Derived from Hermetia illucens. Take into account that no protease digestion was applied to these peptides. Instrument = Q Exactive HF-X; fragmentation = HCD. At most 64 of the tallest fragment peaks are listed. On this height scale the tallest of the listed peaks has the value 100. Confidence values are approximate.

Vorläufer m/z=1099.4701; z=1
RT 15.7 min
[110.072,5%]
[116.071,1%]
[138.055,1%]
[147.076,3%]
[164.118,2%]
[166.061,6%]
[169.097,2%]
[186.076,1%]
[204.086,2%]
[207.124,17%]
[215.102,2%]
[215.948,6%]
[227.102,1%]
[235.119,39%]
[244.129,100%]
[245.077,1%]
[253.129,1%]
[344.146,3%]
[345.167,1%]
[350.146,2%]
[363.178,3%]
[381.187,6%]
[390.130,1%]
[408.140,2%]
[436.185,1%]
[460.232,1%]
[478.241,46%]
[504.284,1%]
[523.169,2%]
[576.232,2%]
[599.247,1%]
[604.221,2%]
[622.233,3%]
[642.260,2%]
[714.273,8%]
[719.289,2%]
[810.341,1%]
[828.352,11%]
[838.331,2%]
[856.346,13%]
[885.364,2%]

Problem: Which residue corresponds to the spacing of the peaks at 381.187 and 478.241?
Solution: The observed gap, 97.054, agrees with the residue mass of proline (P), 97.053.

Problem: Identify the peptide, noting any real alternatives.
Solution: VDEYDPHPQ - 99%

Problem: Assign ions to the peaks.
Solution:
110.072 → Imm-H
147.076 → y_1
207.124 → int(PH-CO)
215.102 → b_2
235.119 → int(PH)
244.129 → y_2
245.077 → int(DE)
344.146 → b_3
350.146 → int(DPH)
363.178 → y_3-H2O
381.187 → y_3
390.130 → int(DEY-H2O)
408.140 → int(DEY)
460.232 → y_4-H2O
478.241 → y_4
523.169 → int(DEYD)
604.221 → b_5-H2O
622.233 → b_5
719.289 → b_6
828.352 → a_7
838.331 → b_7-H2O
856.346 → b_7

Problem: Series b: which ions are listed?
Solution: b2, b3, b5, b6 and b7.